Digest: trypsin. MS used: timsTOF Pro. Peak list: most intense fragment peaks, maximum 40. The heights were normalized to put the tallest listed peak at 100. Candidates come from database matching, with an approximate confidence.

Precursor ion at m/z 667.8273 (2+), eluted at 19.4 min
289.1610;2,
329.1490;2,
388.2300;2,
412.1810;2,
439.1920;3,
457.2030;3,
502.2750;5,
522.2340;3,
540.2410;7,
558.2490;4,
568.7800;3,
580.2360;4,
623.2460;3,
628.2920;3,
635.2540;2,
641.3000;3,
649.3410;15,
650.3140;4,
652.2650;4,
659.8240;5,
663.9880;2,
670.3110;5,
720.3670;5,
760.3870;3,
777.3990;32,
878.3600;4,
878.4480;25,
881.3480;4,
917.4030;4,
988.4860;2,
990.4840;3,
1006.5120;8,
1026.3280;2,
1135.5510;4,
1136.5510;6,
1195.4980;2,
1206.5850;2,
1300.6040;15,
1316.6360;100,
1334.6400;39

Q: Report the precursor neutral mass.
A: Applying (m/z − 1.00728) × 2 yields 1333.640 Da.

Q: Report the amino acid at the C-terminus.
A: Arginine (R).

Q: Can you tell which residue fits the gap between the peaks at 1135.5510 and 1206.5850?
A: The peaks are 71.0340 apart, matching alanine (A) with residue mass 71.0371.

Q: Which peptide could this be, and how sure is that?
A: QAEQTGAFNVNR
Match confidence: very strong

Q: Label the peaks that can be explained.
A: 289.1610 -> y2, 329.1490 -> b3, 388.2300 -> y3, 439.1920 -> b4-H2O, 457.2030 -> b4, 502.2750 -> y4, 540.2410 -> b5-H2O, 558.2490 -> b5, 649.3410 -> y5, 777.3990 -> y7, 878.4480 -> y8, 988.4860 -> y9-H2O, 1006.5120 -> y9, 1135.5510 -> y10, 1206.5850 -> y11, 1334.6400 -> precursor

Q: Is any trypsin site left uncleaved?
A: No, none.